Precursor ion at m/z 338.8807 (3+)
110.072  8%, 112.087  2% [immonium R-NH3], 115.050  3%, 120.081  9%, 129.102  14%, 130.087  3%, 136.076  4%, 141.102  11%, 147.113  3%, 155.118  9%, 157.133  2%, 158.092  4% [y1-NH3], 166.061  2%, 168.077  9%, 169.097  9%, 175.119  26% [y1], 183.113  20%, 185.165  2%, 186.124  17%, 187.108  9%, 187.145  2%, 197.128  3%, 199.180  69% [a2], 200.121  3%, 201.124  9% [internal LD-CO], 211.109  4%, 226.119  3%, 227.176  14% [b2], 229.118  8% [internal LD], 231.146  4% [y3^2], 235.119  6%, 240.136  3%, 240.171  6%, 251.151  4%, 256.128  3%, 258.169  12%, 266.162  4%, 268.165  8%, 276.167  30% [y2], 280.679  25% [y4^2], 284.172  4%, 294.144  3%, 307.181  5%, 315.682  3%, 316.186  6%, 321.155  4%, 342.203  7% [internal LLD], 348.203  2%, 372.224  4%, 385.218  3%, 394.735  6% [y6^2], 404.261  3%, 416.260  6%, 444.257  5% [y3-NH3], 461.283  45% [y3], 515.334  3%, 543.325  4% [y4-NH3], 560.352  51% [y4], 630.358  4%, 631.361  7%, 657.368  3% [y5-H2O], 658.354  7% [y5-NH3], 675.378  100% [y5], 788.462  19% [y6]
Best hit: ILLDVK(cam)TR, probability 90%
Mods: carbamidomethylation on K6
Precursor error: -3.0 ppm
Intensity explained: 63%
Precursor neutral mass: 1013.620 Da

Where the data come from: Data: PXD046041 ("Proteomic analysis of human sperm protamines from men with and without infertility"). Sample source (organism): Homo sapiens. The protease used was trypsin. The mass spectrometer was Orbitrap Fusion Lumos.